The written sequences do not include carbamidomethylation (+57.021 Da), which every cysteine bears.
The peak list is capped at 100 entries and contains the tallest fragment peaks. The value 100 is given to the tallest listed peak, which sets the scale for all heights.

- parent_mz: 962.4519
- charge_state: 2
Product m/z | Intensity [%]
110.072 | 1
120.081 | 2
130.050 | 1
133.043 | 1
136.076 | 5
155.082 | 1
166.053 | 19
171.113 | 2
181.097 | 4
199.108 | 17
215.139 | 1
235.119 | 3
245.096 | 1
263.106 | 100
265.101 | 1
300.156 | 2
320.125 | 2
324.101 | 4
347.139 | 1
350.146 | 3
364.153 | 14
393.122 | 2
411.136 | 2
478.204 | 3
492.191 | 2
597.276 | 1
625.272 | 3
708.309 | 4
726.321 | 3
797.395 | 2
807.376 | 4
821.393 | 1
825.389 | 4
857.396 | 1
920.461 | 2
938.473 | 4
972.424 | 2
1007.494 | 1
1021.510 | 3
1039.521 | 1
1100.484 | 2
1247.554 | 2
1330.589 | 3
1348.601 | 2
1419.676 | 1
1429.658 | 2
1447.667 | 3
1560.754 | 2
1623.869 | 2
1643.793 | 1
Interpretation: YCSVLPHDQFTVITPM(+15.99) (almost certain)
Modifications: oxidation on M16 | Molecular formula: C86H130N20O26S2 | Backbone bonds with an ion: 11 of 15 | Precursor neutral mass: 1922.889 Da | Termini: one end was not made by the enzyme | Order not shown by the fragments: Y1-C2, V4-H7
Assigned peaks:
166.05	y1
263.11	y2
364.15	y3
324.10	b2
411.14	b3
857.40	b7
972.42	b8
1100.48	b9
1247.55	b10
1348.60	b11
1447.67	b12
1560.75	b13
199.11	y2-CH4SO
245.10	y2-H2O
300.16	y3-CH4SO
393.12	b3-H2O
492.19	b4-H2O
1330.59	b11-H2O
1429.66	b12-H2O
1643.79	b14-H2O
1419.68	a12
215.14	int IT
235.12	int PH
347.14	int CSV
350.15	int PHD
478.20	int PHDQ
625.27	int PHDQF
726.32	int PHDQFT
110.07	imm(H)
120.08	imm(F)
133.04	imm(C(cam))
136.08	imm(Y)

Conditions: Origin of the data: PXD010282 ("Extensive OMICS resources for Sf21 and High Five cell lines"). Species listed for the study: Spodoptera frugiperda and Trichoplusia ni. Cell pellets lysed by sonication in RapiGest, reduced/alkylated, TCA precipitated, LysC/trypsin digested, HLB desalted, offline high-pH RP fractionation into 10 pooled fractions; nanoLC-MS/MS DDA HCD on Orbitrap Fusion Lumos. Recorded for this sample: strain: Sf21; material: cells; extract: tryptic peptides, high pH reversed-phase prefractionated; method: MaxQuant Andromeda peak list, HCD FTMS. The enzyme used for digestion was trypsin. These are deconvoluted peaks, so an ion of higher charge, the precursor included, can appear at its 1+ m/z.